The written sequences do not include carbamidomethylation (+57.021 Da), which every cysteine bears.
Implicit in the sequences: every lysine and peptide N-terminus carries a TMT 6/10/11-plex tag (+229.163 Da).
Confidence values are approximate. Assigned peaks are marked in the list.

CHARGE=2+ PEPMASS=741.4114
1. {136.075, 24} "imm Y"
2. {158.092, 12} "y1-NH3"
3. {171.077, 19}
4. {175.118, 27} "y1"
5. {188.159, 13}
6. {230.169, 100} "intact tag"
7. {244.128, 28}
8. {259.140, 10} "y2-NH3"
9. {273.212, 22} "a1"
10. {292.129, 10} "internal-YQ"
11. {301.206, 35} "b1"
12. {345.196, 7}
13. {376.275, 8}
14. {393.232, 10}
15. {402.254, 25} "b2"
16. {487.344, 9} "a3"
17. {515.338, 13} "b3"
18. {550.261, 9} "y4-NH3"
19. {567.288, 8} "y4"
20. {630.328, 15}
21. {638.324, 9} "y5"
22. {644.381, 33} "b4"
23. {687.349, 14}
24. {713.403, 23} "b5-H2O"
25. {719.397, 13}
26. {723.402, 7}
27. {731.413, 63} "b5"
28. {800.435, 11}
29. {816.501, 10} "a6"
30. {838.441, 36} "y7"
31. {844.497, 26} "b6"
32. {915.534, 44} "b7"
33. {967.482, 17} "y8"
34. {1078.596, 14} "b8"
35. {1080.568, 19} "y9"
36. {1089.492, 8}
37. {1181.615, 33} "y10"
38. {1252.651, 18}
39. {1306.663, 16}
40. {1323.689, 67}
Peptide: ATLESIAYQTR - 0.99
Mods: only the fixed ones; Chemical formula: C62[13C]4H109N16[15N]O21; Precursor error: -0.4 ppm; Bond coverage: 9 of 10; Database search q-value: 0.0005; Residues whose order the peaks leave open: Q9-T10

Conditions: The peptides result from digestion with trypsin. Tandem mass spectra were obtained on Orbitrap Fusion Lumos.